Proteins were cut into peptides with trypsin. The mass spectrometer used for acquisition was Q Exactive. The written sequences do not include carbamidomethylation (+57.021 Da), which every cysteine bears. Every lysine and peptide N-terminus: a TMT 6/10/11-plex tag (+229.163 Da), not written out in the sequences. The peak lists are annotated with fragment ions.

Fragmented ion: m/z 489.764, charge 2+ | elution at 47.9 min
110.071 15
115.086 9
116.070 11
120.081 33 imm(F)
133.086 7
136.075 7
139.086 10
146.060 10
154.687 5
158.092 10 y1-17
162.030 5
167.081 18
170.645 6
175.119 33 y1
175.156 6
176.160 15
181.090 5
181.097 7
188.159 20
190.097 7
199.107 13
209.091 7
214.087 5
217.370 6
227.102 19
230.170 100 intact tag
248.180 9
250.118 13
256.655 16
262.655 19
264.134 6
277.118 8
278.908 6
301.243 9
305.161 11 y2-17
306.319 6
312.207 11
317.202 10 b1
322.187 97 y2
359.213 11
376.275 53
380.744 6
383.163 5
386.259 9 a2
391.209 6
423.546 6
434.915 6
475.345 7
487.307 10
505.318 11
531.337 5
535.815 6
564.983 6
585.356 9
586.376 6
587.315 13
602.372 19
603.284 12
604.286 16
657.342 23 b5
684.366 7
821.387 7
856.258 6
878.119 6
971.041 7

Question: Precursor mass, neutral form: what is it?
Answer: The neutral mass is 977.513 Da, from (m/z − 1.00728) × 2.

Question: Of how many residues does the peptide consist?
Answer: 7 residues in total.

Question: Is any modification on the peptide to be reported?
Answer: The answer is no.

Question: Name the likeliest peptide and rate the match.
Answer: SPGEGFR
Confidence in the match: fairly confident

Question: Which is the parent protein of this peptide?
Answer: Receptor-interacting serine/threonine-protein kinase 4 (RIPK4, P57078), residues 302 to 308.